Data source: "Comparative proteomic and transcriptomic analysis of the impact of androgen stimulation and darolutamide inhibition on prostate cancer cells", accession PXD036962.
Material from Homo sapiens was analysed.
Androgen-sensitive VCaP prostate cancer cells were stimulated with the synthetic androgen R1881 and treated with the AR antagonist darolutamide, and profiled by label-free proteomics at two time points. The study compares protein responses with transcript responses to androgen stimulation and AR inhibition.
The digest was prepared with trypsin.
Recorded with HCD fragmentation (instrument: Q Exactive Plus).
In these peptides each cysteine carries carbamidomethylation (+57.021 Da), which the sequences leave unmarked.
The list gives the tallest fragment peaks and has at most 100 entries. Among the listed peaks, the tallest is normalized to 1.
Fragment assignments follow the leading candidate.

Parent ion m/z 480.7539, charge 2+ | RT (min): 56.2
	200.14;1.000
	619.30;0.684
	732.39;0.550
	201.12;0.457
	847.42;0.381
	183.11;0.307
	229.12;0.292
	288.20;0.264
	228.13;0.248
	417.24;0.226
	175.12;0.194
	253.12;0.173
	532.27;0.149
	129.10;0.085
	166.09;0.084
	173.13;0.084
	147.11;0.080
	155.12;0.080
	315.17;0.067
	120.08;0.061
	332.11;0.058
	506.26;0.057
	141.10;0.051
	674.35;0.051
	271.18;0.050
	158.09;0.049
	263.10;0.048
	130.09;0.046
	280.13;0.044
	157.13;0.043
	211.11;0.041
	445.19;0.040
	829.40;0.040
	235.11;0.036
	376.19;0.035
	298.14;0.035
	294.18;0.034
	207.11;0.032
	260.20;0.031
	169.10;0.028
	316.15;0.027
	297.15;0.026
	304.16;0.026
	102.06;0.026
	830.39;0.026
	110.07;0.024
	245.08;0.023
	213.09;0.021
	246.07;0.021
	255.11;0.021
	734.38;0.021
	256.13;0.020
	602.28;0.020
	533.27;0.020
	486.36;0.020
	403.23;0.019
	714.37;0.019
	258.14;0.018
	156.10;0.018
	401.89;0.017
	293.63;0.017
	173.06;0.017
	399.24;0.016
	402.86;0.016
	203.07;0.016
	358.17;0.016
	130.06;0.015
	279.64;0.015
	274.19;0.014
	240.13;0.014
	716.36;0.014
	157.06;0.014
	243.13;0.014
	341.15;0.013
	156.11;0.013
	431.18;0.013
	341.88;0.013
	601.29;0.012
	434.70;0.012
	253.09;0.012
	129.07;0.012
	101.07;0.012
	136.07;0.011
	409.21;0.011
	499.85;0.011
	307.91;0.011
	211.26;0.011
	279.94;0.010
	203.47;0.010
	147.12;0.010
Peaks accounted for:
  175.12 y(1)
  288.20 y(2)
  417.24 y(3)
  532.27 y(4)
  619.30 y(5)
  732.39 y(6)
  847.42 y(7)
  229.12 b(2)
  158.09 y(1)-NH3
  271.18 y(2)-NH3
  399.24 y(3)-H2O
  601.29 y(5)-H2O
  602.28 y(5)-NH3
  714.37 y(6)-H2O
  829.40 y(7)-H2O
  830.39 y(7)-NH3
  211.11 b(2)-H2O
  201.12 a(2)
  203.07 internal SD
  243.13 internal EL
  245.08 internal DE
  298.14 internal DIS-H2O
  316.15 internal DIS
  332.11 internal SDE
  431.18 internal DISD
  445.19 internal ISDE
  102.06 imm. E
What it could be:
1. LDISDELR (confidence 0.99)
Elemental formula: C40H69N11O16 | Calculated mass: 959.4924 Da | Cleavages seen: 7 of 7 | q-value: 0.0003 | Species: Homo sapiens | Measured neutral mass: 959.493 Da | Residues whose order the peaks leave open: none